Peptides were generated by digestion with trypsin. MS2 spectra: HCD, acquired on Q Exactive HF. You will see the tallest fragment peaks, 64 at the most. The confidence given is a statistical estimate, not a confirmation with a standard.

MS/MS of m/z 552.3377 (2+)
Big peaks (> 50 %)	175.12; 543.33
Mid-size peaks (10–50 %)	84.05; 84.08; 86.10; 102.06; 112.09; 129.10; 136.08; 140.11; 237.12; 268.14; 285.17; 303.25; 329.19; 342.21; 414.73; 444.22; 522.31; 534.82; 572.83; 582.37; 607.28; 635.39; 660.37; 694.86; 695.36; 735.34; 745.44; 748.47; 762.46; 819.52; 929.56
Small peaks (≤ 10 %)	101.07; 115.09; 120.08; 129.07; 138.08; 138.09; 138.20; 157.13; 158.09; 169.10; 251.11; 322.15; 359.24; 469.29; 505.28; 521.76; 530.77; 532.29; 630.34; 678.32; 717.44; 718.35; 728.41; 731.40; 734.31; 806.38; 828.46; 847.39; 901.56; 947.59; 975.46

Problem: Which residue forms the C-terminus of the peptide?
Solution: Arginine, R.

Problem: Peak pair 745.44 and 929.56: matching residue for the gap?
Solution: The residue mass of lysine (K) with propionylation is 184.12, which matches the gap of 184.12.

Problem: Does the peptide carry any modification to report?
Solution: Yes. To be listed: propionylation on K7.

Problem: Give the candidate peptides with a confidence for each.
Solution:
* QRAILYK(prop)R (confidence 90%)

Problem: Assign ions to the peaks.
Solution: {"543.33": "parent-H2O++", "175.12": "y1+", "819.52": "y6+", "86.10": "imm. L/I", "635.39": "y4+", "136.08": "imm. Y", "745.44": "b6+", "522.31": "y3+", "268.14": "b2-NH3+", "342.21": "y2-NH3+", "285.17": "b2+", "929.56": "b7+", "748.47": "y5+", "582.37": "b5+", "112.09": "imm. R-NH3", "84.05": "imm. Q-NH3", "101.07": "a1+", "158.09": "y1-NH3+", "359.24": "y2+", "901.56": "a7+", "469.29": "b4+", "505.28": "y3-NH3+", "717.44": "a6+", "728.41": "b6-NH3+"}

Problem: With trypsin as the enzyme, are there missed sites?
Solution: Yes; the enzyme missed 1, after R2.